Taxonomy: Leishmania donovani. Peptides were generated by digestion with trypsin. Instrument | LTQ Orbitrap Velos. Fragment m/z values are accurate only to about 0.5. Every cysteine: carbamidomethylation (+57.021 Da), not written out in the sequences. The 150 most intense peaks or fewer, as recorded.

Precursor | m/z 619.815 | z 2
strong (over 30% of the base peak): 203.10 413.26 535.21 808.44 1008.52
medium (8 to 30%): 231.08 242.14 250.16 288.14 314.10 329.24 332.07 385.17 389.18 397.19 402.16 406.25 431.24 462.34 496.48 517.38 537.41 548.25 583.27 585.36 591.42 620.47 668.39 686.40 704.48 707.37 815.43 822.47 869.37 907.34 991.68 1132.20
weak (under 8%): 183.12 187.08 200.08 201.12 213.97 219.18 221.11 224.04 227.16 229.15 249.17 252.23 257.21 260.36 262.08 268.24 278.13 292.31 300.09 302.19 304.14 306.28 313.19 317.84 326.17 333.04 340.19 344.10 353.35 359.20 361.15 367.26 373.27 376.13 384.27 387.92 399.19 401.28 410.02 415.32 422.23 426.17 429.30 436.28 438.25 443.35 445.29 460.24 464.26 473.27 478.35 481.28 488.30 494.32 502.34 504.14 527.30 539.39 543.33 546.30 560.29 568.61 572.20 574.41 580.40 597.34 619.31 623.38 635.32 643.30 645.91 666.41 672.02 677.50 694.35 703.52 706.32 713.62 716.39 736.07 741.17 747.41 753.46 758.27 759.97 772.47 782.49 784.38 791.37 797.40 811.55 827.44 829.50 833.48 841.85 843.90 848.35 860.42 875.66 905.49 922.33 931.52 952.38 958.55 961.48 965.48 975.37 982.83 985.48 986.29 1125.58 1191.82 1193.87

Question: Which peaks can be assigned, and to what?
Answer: y2+ 278.13 | y3+ 406.25 | y4+ 535.21 | y6+ 707.37 | y7+ 808.44 | y8+ 907.34 | y9+ 1008.52 | b2+ 231.08 | b3+ 332.07 | b4+ 431.24 | b7+ 704.48 | b8+ 833.48 | b9+ 961.48 | y3-NH3+ 389.18 | y7-NH3+ 791.37 | b3-H2O+ 314.10 | b4-H2O+ 413.26 | b7-H2O+ 686.40 | b8-H2O+ 815.43 | a2+ 203.10 | a3+ 304.14

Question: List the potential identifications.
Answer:
#1 VMTVTTAEQMK	secure, 99%